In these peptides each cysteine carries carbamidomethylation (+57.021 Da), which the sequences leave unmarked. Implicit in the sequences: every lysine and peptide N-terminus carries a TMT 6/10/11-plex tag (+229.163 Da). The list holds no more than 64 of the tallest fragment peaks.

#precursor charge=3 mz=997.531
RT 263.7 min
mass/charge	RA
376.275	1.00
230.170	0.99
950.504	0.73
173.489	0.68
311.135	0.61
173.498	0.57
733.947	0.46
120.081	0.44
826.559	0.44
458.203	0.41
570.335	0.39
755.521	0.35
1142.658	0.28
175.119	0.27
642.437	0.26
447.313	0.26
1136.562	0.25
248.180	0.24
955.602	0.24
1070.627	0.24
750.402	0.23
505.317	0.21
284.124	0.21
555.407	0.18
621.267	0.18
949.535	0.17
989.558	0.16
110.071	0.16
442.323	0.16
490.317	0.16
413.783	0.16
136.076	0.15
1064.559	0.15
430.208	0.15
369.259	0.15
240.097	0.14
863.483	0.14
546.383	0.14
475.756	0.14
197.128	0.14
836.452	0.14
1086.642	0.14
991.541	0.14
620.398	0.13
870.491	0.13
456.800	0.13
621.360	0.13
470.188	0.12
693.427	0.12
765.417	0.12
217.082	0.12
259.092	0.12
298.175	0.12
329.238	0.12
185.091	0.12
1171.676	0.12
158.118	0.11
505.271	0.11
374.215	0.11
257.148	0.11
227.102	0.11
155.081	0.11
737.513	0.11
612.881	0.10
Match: VLLSLAEDTLTVSPADGEPGPEPVAQR
Reliability: very strong
Alternative assignments: none found
Modifications: only the fixed ones | Elemental formula: C128[13C]4H217N32[15N]O45 | Calculated mass: 2989.5811 Da | Matched intensity: 35% | Bond coverage: 14 of 26 | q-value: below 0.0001 | Measured neutral mass: 2989.571 Da
What each peak is: {"intact tag": 230.170, "y9": 950.504, "b6": 826.559, "y5": 570.335, "b5": 755.521, "y1": 175.119, "b4": 642.437, "y11": 1136.562, "b7": 955.602, "b8": 1070.627, "int(PAD)": 284.124, "b3": 555.407, "b2": 442.323, "y9++": 475.756, "int(PADGE)": 470.188, "b1": 329.238, "b9": 1171.676, "y3": 374.215, "b5-H2O": 737.513}

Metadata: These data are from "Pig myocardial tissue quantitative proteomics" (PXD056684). The biological material was derived from Sus scrofa domesticus. Experimental condition: strain: Large White; material: myocardial tissue. The protease used was trypsin. Mass spectrometer: Orbitrap Fusion. Fragmentation method: HCD.